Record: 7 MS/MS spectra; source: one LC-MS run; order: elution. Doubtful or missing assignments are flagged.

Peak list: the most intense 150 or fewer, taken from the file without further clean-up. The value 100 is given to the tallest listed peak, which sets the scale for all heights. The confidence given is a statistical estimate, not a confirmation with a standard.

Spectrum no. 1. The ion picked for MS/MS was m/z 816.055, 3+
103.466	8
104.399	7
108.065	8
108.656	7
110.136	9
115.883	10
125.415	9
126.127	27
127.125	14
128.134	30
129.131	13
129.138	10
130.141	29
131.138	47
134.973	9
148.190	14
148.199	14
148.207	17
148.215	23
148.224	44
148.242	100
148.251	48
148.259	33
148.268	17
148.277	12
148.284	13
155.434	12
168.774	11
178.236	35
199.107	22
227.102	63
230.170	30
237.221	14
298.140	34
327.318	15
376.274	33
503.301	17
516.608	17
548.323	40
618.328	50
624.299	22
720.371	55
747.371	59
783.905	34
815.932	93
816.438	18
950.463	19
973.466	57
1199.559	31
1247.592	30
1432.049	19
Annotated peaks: 747.371 -> b5, 973.466 -> b7, 720.371 -> y5, 618.328 -> b4, 131.138 -> reporter ion, 548.323 -> y3, 298.140 -> int. PEA, 376.274 -> y1, 1199.559 -> b9, 128.134 -> reporter ion, 1247.592 -> y10, 230.170 -> cleaved tag, 130.141 -> reporter ion, 126.127 -> reporter ion, 624.299 -> y10^2, 950.463 -> y7, 503.301 -> b3, 127.125 -> reporter ion, 129.131 -> reporter ion, 129.138 -> reporter ion
Possible peptides:
- [TMT6plex]-SSVDEPEPEPEATEGDGDK[TMT6plex] [0.99]

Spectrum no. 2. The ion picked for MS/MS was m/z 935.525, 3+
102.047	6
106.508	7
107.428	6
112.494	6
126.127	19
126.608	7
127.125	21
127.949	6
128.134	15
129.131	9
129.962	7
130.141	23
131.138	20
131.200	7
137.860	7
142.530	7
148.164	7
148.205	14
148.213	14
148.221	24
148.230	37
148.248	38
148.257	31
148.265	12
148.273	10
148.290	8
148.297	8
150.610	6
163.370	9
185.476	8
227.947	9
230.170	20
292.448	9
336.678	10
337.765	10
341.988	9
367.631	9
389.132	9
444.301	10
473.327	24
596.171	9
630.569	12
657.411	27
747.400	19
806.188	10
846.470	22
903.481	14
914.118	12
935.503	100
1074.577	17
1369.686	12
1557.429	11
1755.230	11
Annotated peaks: 657.411 -> y4, 473.327 -> y2, 130.141 -> reporter ion, 846.470 -> b10^2, 127.125 -> reporter ion, 131.138 -> reporter ion, 230.170 -> cleaved tag, 126.127 -> reporter ion, 747.400 -> b8^2, 1074.577 -> b14^2, 128.134 -> reporter ion, 129.131 -> reporter ion
Possible peptides:
- [TMT6plex]-K[TMT6plex]YEDREVDVVVLEDPSPK[TMT6plex] [0.60]

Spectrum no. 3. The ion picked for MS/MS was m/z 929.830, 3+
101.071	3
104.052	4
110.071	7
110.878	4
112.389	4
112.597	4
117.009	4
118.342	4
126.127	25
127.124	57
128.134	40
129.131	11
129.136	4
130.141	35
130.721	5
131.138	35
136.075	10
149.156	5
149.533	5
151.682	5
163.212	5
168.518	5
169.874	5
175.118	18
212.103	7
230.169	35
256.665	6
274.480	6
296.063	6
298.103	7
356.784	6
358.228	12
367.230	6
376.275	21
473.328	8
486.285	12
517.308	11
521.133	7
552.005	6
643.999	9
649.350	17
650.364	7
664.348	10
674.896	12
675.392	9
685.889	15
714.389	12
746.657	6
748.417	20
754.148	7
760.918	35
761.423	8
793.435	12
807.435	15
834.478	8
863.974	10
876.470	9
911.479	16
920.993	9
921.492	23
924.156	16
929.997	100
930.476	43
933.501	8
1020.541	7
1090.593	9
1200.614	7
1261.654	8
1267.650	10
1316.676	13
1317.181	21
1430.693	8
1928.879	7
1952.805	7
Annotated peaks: 127.124 -> reporter ion, 128.134 -> reporter ion, 131.138 -> reporter ion, 760.918 -> y12^2, 130.141 -> reporter ion, 230.169 -> cleaved tag, 126.127 -> reporter ion, 748.417 -> b4, 175.118 -> y1, 649.350 -> b3, 924.156 -> precursor-NH3^3, 911.479 -> b5, 486.285 -> b2, 674.896 -> y10^2, 358.228 -> b1, 129.131 -> reporter ion, 517.308 -> y5, 136.075 -> imm(Y), 1267.650 -> b8, 675.392 -> y10^2 isotope, 761.423 -> y12^2 isotope, 1020.541 -> y16^2, 104.052 -> imm(M), 129.136 -> reporter ion, 101.071 -> imm(Q)
Possible peptides:
- [TMT6plex]-QQYVYLQDGDMIK[TMT6plex]TEGATLR [0.90]

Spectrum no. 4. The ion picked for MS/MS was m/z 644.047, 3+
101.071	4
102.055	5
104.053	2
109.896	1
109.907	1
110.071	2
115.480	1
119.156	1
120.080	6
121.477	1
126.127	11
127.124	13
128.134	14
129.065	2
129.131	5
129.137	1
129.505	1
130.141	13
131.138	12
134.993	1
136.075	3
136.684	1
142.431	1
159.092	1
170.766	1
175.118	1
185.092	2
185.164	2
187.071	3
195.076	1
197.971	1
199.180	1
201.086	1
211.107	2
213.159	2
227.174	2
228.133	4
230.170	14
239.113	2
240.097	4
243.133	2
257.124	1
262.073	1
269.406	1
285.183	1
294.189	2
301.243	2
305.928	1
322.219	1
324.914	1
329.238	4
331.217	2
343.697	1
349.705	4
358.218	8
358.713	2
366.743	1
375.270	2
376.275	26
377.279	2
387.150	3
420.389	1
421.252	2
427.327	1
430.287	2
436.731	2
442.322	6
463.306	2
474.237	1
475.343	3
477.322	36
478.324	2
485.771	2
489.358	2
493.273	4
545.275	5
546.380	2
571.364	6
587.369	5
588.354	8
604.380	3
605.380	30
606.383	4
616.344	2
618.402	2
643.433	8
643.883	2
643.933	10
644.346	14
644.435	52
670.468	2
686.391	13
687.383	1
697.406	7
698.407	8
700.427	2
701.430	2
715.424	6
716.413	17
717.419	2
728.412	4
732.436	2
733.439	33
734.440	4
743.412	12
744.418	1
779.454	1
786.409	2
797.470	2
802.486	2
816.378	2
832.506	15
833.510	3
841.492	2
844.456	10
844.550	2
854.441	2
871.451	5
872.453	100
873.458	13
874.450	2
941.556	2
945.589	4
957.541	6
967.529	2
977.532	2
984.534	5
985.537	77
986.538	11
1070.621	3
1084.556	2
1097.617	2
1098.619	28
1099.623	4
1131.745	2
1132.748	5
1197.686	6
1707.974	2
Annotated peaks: 872.453 -> b6, 985.537 -> b7, 477.322 -> y2, 733.439 -> y4, 605.380 -> y3, 1098.619 -> b8, 376.275 -> y1, 716.413 -> y4-NH3, 832.506 -> y5, 230.170 -> cleaved tag, 128.134 -> reporter ion, 130.141 -> reporter ion, 873.458 -> b6 isotope, 686.391 -> b4, 127.124 -> reporter ion, 131.138 -> reporter ion, 743.412 -> b5, 986.538 -> b7 isotope, 126.127 -> reporter ion, 844.456 -> a6, 588.354 -> y3-NH3, 358.218 -> y4-H2O^2, 1197.686 -> b9, 442.322 -> b2, 715.424 -> y4-H2O, 571.364 -> b3, 957.541 -> a7, 587.369 -> y3-H2O, 129.131 -> reporter ion, 102.055 -> imm(E), 606.383 -> y3 isotope, 1099.623 -> b8 isotope, 329.238 -> b1, 101.071 -> imm(Q), 228.133 -> int. VQ, 945.589 -> y6, 734.440 -> y4 isotope, 1070.621 -> a8, 833.510 -> y5 isotope, 187.071 -> int. GE, 213.159 -> int. LV, 717.419 -> y4-NH3 isotope, 967.529 -> b7-H2O, 294.189 -> y3-H2O^2, 854.441 -> b6-H2O, 185.164 -> int. LV-CO, 478.324 -> y2 isotope, 301.243 -> a1, 227.174 -> int. LL, 377.279 -> y1 isotope, 243.133 -> int. LE, 358.713 -> y4-NH3^2, 257.124 -> int. QQ, 744.418 -> b5 isotope, 199.180 -> int. LL-CO, 129.137 -> reporter ion
Possible peptides:
- [TMT6plex]-VLEDGELLVQQTK[TMT6plex] [0.99]

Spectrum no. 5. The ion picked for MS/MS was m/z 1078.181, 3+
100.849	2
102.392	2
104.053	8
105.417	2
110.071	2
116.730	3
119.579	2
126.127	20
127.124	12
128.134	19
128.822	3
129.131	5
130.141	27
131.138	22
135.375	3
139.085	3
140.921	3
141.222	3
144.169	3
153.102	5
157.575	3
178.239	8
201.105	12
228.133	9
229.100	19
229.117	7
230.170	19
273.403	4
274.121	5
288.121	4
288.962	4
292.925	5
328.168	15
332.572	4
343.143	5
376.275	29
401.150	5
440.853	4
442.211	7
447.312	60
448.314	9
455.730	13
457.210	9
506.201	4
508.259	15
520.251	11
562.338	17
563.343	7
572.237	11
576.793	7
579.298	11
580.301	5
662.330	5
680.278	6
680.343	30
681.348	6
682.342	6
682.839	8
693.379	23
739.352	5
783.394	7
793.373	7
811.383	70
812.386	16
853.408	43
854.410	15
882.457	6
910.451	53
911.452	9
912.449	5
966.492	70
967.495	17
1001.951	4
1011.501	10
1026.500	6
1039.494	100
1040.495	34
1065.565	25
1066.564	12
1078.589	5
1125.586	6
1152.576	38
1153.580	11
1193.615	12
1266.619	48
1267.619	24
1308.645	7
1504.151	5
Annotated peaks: 1039.494 -> b7, 811.383 -> b5, 966.492 -> y6, 447.312 -> y2, 910.451 -> b6, 1266.619 -> b9, 853.408 -> y5, 1152.576 -> b8, 1040.495 -> b7 isotope, 680.343 -> b4, 376.275 -> y1, 130.141 -> reporter ion, 1065.565 -> y7, 1267.619 -> b9 isotope, 693.379 -> y4, 131.138 -> reporter ion, 126.127 -> reporter ion, 128.134 -> reporter ion, 230.170 -> cleaved tag, 229.100 -> int. PM, 562.338 -> y3, 967.495 -> y6 isotope, 812.386 -> b5 isotope, 854.410 -> y5 isotope, 328.168 -> int. PMV, 508.259 -> b2, 201.105 -> int. PM-CO, 1066.564 -> y7 isotope, 127.124 -> reporter ion, 1193.615 -> y9, 572.237 -> int. PMVED, 579.298 -> b3, 1153.580 -> b8 isotope, 1011.501 -> a7, 457.210 -> int. PMVE, 448.314 -> y2 isotope, 228.133 -> int. IN, 911.452 -> b6 isotope, 104.053 -> imm(M), 793.373 -> b5-H2O, 563.343 -> y3 isotope, 1308.645 -> y10, 783.394 -> a5, 442.211 -> int. NPMV, 229.117 -> int. VE, 681.348 -> b4 isotope, 882.457 -> a6, 580.301 -> b3 isotope, 343.143 -> int. NPM, 662.330 -> b4-H2O, 912.449 -> b6 2nd isotope, 129.131 -> reporter ion, 274.121 -> int. LC[Carbamidomethyl]
Possible peptides:
- [TMT6plex]-YDATMVEINPMVEDSDGAVLC[Carbamidomethyl]MDAK[TMT6plex] [0.99]

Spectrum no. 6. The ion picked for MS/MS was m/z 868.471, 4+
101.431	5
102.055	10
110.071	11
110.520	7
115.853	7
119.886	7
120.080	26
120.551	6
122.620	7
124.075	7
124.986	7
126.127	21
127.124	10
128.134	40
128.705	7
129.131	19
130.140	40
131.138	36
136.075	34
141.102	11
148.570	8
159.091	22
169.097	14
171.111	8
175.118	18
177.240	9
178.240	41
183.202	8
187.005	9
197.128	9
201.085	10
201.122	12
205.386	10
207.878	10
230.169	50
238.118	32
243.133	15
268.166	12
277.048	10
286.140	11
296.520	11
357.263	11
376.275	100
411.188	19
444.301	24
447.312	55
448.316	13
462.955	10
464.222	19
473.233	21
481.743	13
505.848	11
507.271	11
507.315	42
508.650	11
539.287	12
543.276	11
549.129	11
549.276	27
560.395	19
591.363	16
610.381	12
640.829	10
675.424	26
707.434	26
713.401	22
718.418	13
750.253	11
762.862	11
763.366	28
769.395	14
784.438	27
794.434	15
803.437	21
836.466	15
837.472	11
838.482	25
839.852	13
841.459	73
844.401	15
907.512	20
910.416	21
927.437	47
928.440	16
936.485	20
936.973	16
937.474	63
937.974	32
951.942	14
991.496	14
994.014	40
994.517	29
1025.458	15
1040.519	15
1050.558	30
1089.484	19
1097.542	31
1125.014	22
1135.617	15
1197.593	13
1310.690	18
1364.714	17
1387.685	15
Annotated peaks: 376.275 -> y1, 841.459 -> b7, 447.312 -> y2, 230.169 -> cleaved tag, 128.134 -> reporter ion, 130.140 -> reporter ion, 131.138 -> reporter ion, 136.075 -> imm(Y), 784.438 -> b6, 675.424 -> y4, 838.482 -> y5, 444.301 -> b2, 713.401 -> b5, 126.127 -> reporter ion, 560.395 -> y3, 129.131 -> reporter ion, 411.188 -> int. PPTD, 1310.690 -> y9, 1364.714 -> b12, 448.316 -> y2 isotope, 268.166 -> int. LPG, 127.124 -> reporter ion
Possible peptides:
- [TMT6plex]-TLPGDAGPPTDIQLVTQQVIQC[Carbamidomethyl]AYDIAK[TMT6plex] [0.90]

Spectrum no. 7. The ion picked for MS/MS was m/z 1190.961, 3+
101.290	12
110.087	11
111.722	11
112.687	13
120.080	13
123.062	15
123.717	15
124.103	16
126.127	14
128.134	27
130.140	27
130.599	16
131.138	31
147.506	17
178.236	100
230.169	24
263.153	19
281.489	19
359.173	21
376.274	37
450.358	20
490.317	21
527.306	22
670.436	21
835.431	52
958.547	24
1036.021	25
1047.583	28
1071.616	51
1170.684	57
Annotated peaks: 1170.684 -> b9, 835.431 -> y5, 1071.616 -> b8, 376.274 -> y1, 131.138 -> reporter ion, 1047.583 -> y7, 130.140 -> reporter ion, 128.134 -> reporter ion, 958.547 -> b7, 230.169 -> cleaved tag, 670.436 -> b4, 359.173 -> int. INM, 490.317 -> y2, 126.127 -> reporter ion
Possible peptides:
- [TMT6plex]-LDVLSNSLVINMLQSSYGTC[Carbamidomethyl]VLVSEENK[TMT6plex] [0.90]

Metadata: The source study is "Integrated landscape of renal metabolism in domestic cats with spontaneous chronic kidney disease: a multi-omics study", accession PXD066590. Species: Felis catus. Proteolytic enzyme: trypsin. Spectra were acquired on Orbitrap Fusion Lumos.